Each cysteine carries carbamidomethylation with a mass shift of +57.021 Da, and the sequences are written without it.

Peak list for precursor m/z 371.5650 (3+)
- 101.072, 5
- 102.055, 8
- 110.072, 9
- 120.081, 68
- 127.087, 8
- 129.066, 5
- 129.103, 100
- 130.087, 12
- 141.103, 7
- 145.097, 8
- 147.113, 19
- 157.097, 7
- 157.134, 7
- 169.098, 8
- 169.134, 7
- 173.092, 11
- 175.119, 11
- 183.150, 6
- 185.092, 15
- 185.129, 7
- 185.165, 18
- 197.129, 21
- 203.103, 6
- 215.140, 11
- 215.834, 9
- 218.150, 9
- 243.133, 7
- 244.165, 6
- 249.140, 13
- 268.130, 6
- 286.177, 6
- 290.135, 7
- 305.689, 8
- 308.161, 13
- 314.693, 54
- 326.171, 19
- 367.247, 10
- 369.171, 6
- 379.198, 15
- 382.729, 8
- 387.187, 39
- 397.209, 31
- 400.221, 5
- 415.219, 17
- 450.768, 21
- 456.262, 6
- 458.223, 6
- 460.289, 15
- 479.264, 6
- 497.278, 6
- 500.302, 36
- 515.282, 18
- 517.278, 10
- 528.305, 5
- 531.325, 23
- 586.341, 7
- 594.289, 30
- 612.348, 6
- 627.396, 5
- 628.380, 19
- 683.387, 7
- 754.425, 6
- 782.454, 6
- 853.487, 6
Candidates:
* IVNRLEVAAK (90%)
Mass error: +1.6 ppm
Explained intensity: 25%
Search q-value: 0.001
Protein match: Talin-2 (Tln2, Q71LX4)
Protein positions: 917-926
Measured neutral mass: 1111.673 Da
Fragment annotation: imm. E = 102.055; y1-H2O = 129.103; y1-NH3 = 130.087; y3++ = 145.097; y1 = 147.113; a2 = 185.165; y2 = 218.150; y8++ = 450.768; y9++ = 500.302

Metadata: The sample under study is from Mus musculus. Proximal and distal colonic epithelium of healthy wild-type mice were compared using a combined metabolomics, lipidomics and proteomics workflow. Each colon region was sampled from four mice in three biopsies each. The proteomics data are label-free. Recorded for this sample: genotype: wild type; health: healthy. Protease used: trypsin. MS2 spectra: HCD, acquired on Q Exactive HF-X.